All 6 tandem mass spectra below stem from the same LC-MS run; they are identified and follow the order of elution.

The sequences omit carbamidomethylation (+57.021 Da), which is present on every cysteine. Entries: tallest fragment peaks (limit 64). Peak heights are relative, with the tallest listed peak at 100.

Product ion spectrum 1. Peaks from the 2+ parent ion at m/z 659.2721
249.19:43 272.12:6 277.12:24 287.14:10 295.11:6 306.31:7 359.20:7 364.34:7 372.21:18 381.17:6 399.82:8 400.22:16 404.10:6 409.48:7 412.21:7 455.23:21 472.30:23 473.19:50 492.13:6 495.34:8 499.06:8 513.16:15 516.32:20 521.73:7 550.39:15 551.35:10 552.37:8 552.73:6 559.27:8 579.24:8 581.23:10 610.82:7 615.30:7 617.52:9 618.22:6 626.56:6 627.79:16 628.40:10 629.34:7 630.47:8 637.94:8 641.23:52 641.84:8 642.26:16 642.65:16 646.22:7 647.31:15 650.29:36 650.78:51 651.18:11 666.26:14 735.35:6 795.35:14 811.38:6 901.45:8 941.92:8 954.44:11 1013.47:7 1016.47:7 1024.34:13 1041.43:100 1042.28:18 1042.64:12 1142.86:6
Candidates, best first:
1. YISCGADGTMDK (confidence 90%)
Modified residues: only the fixed ones | Molecular formula: C53H84N14O21S2 | Matched intensity: 30% | Organism: Prymnesium parvum | Precursor neutral mass: 1316.530 Da
Ions assigned: a2 at 249.19, b2 at 277.12, b3 at 364.34, b5 at 581.23, p-H2O(2+) at 650.29, y6 at 666.26, y9 at 954.44, y10-NH3 at 1024.34, y10 at 1041.43, y10 isotope at 1042.28

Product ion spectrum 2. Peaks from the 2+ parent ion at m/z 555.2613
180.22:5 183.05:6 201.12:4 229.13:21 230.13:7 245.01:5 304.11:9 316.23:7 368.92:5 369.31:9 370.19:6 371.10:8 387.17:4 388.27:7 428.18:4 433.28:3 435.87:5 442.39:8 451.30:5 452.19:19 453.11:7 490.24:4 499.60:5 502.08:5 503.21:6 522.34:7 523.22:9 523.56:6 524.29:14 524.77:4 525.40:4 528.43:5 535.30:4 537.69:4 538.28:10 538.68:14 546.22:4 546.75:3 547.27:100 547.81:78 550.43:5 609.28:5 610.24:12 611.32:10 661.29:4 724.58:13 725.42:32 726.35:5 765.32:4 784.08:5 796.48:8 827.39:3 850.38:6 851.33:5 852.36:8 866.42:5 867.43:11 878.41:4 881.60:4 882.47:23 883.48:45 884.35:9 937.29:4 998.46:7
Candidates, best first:
1. LDSANSAFER (confidence 90%)
Modified residues: none | Molecular formula: C46H72N14O18 | Matched intensity: 11% | Organism: Prymnesium parvum | Precursor neutral mass: 1108.508 Da
Ions assigned: a2 at 201.12, b2 at 229.13, y2 at 304.11, b3 at 316.23, b4-H2O at 369.31, b4 at 387.17, y3-H2O at 433.28, y3 at 451.30, y4 at 522.34, y5 at 609.28

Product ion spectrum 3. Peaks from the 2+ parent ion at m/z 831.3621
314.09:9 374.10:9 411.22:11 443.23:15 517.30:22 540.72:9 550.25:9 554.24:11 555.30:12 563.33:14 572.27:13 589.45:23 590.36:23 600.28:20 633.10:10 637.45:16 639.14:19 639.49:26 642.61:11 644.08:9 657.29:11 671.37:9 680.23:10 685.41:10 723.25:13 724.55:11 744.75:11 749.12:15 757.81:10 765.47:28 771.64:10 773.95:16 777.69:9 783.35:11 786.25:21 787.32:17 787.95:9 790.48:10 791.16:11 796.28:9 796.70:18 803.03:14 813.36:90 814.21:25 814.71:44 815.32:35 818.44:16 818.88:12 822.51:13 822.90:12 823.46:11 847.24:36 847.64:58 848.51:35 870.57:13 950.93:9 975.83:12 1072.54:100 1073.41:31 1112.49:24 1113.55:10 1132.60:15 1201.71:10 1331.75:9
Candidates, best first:
1. FPSEEPQPAEGCASR (confidence 90%)
Modified residues: only the fixed ones | Molecular formula: C69H104N20O26S | Matched intensity: 33% | Organism: Prymnesium parvum | Precursor neutral mass: 1660.710 Da
Ions assigned: b3-H2O at 314.09, b4-H2O at 443.23, y5 at 550.25, b5-H2O at 572.27, b5 at 590.36, y14(2+) at 757.81, b7 at 815.32, p-H2O(2+) at 822.51, y8 at 847.64, y8 isotope at 848.51, y10 at 1072.54, y10 isotope at 1073.41, b10 at 1112.49, b10 isotope at 1113.55, y11 at 1201.71

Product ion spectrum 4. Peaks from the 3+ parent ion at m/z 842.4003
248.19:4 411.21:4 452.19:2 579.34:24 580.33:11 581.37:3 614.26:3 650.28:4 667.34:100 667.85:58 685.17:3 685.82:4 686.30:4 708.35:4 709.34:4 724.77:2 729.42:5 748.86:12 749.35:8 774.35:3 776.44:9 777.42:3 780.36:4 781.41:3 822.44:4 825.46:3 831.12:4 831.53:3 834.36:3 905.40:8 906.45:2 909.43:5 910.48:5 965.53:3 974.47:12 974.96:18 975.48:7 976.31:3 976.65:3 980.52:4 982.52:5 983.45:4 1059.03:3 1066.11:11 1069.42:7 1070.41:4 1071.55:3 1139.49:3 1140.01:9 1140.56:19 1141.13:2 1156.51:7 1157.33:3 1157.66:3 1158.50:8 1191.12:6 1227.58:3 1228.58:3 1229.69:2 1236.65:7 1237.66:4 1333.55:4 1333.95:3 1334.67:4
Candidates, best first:
1. ALDKGEAQLCVLASSCNEPAYTK (confidence 99%)
Modified residues: only the fixed ones | Molecular formula: C106H173N29O38S2 | Matched intensity: 34% | Organism: Prymnesium parvum | Precursor neutral mass: 2524.179 Da
Ions assigned: y2 at 248.19, y5 at 579.34, y5 isotope at 580.33, b7-H2O at 667.34, y6 at 708.35, y7 at 822.44, y8 at 982.52, b21(2+) at 1140.01, y10 at 1156.51, y10 isotope at 1157.33

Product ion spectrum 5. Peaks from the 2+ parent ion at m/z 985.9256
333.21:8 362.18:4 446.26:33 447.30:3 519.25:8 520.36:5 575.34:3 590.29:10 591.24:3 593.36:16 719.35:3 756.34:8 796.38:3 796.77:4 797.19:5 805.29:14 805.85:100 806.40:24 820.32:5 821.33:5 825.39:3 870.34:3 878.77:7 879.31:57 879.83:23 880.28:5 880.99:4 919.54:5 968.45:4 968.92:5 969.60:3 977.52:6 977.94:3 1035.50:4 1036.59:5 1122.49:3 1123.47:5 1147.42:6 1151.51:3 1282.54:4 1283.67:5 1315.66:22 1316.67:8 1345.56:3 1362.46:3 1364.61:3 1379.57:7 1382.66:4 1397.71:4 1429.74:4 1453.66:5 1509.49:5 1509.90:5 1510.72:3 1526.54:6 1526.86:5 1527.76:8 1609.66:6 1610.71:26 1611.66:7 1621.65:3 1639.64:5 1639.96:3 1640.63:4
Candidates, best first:
1. TLFPDDCSSQTEAWGTR (confidence 99%)
Modified residues: only the fixed ones | Molecular formula: C83H123N23O31S | Matched intensity: 32% | Precursor neutral mass: 1969.837 Da
Ions assigned: y3 at 333.21, b3 at 362.18, y4 at 519.25, y5 at 590.29, y5 isotope at 591.24, y6 at 719.35, y14(2+) at 805.29, y7 at 820.32, a7 at 821.33, y15(2+) at 879.31, y9 at 1035.50, y10 at 1122.49, a10 at 1123.47, b10 at 1151.51, y11 at 1282.54, b12-NH3 at 1364.61, y12-H2O at 1379.57, y12 at 1397.71, y14 at 1609.66, a14 at 1610.71, b14-NH3 at 1621.65

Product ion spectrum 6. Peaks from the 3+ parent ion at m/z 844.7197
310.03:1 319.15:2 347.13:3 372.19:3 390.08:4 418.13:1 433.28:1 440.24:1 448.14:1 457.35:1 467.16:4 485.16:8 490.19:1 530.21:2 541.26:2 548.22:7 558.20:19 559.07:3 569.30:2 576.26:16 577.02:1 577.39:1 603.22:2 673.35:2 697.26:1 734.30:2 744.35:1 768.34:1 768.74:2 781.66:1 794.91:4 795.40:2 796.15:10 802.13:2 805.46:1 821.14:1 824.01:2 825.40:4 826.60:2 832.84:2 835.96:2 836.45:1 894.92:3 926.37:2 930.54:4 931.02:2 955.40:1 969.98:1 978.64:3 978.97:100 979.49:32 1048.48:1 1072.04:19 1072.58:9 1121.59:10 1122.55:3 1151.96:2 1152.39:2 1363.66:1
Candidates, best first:
1. AGTCWPAVTGCLHPGALNFGCASK (confidence 90%)
Modified residues: only the fixed ones | Molecular formula: C109H166N32O32S3 | Matched intensity: 64% | Organism: Prymnesium parvum | Precursor neutral mass: 2531.137 Da
Ions assigned: b4-H2O at 372.19, b4 at 390.08, a5 at 548.22, b5-H2O or y16-H2O(3+) at 558.20, b5 at 576.26, y15(2+) at 794.91, y22-H2O(3+) at 796.15, b8-H2O at 825.40, y17(2+) at 894.92, y18(2+) at 930.54, y19(2+) at 978.97, y20(2+) at 1072.04, y11 at 1121.59, y11 isotope at 1122.55, y21(2+) at 1152.39

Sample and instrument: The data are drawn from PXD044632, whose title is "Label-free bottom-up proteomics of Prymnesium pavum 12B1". Sampled organism(s): Prymnesium parvum. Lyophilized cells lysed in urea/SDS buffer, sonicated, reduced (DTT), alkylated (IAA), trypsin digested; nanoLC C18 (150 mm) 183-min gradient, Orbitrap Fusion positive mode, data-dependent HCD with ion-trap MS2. Peptides were generated by digestion with trypsin. Instrument used: Orbitrap Fusion. Fragmentation used: CID. Fragment m/z values are accurate only to about 0.5.